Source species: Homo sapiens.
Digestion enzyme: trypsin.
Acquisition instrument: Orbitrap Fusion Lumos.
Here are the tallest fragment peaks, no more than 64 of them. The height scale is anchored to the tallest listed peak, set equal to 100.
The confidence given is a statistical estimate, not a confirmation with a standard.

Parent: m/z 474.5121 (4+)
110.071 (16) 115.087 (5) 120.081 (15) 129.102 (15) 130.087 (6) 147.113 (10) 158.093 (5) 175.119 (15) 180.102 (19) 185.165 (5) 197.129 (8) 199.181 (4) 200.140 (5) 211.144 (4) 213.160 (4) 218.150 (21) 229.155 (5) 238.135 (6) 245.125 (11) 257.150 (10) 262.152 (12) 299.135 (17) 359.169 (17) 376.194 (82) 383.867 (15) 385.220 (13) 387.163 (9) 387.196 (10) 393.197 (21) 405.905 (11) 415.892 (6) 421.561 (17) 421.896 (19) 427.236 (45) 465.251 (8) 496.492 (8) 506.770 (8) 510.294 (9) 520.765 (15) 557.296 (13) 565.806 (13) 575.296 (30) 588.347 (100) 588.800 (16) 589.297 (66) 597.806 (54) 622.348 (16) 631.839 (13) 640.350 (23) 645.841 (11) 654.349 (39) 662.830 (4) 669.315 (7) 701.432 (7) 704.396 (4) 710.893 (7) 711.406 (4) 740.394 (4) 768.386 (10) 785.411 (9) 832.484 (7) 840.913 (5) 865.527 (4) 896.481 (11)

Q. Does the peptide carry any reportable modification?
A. Yes, it is modified: oxidation on M2.

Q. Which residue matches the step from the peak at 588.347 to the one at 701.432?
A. Peak-to-peak difference 113.085; matches leucine or isoleucine (L/I), residue mass 113.084.

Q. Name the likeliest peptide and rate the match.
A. IM(+15.99)HRDVKPSNILVNSR
Chance of being right: 99%
Alternative assignments: n/a

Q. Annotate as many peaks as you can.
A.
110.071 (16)[immonium H] 115.087 (5)[?] 120.081 (15)[?] 129.102 (15)[?] 130.087 (6)[?] 147.113 (10)[?] 158.093 (5)[y1-17] 175.119 (15)[y1] 180.102 (19)[?] 185.165 (5)[int LV-28] 197.129 (8)[b2-64] 199.181 (4)[?] 200.140 (5)[?] 211.144 (4)[?] 213.160 (4)[int LV] 218.150 (21)[?] 229.155 (5)[?] 238.135 (6)[y4(2+)] 245.125 (11)[y2-17] 257.150 (10)[?] 262.152 (12)[y2] 299.135 (17)[int PSN] 359.169 (17)[y3-17] 376.194 (82)[y3] 383.867 (15)[?] 385.220 (13)[?] 387.163 (9)[?] 387.196 (10)[?] 393.197 (21)[?] 405.905 (11)[?] 415.892 (6)[?] 421.561 (17)[?] 421.896 (19)[?] 427.236 (45)[?] 465.251 (8)[?] 496.492 (8)[?] 506.770 (8)[?] 510.294 (9)[?] 520.765 (15)[?] 557.296 (13)[?] 565.806 (13)[?] 575.296 (30)[?] 588.347 (100)[y5] 588.800 (16)[b10-18(2+)] 589.297 (66)[b10-17(2+)] 597.806 (54)[b10(2+)] 622.348 (16)[?] 631.839 (13)[?] 640.350 (23)[?] 645.841 (11)[b11-17(2+)] 654.349 (39)[b11(2+)] 662.830 (4)[?] 669.315 (7)[b5] 701.432 (7)[y6] 704.396 (4)[?] 710.893 (7)[b12(2+)] 711.406 (4)[?] 740.394 (4)[a6] 768.386 (10)[b6] 785.411 (9)[?] 832.484 (7)[b7-64] 840.913 (5)[?] 865.527 (4)[?] 896.481 (11)[b7]

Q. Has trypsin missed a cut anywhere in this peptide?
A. Yes: after R4 (1 in all).